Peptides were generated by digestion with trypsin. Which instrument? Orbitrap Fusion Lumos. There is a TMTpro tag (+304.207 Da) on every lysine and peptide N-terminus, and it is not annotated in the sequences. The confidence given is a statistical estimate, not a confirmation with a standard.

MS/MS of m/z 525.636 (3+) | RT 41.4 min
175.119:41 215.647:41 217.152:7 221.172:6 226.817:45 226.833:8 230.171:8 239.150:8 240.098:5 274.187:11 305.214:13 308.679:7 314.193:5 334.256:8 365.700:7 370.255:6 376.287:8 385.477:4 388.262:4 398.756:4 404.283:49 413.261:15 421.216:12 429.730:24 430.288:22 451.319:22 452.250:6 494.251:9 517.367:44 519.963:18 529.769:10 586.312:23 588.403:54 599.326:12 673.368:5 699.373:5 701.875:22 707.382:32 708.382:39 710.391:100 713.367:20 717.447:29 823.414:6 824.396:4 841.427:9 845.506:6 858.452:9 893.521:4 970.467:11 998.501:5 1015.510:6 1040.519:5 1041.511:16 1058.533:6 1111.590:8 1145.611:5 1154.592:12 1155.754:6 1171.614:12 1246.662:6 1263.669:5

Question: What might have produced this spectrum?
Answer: VLAEQNADVRR (prob. 99%)

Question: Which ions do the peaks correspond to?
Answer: 175.119 = y1, 430.288 = y3, 215.647 = y3 2+, 308.679 = y5 2+, 365.700 = y6 2+, 858.452 = y7, 429.730 = y7 2+, 494.251 = y8 2+, 1058.533 = y9, 529.769 = y9 2+, 1171.614 = y10, 586.312 = y10 2+, 404.283 = b1, 517.367 = b2, 588.403 = b3, 717.447 = b4, 845.506 = b5, 1145.611 = b8, 314.193 = y2-NH3, 413.261 = y3-NH3, 599.326 = y5-NH3, 713.367 = y6-NH3, 841.427 = y7-NH3, 421.216 = y7-NH3 2+, 970.467 = y8-NH3, 1040.519 = y9-H2O, 1041.511 = y9-NH3, 1154.592 = y10-NH3, 376.287 = a1, 519.963 = precursor-NH3 3+, 305.214 = whole tag

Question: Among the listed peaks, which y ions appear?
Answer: y1, y3, y5, y6, y7, y8, y9 and y10.

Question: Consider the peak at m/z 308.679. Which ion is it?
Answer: The peak at m/z 308.679 is the ion y5 2+, which here means the last 5 residues (ADVRR), charge 2+.

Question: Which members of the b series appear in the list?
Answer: b1, b2, b3, b4, b5 and b8.

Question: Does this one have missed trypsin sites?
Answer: 1 found, after R10.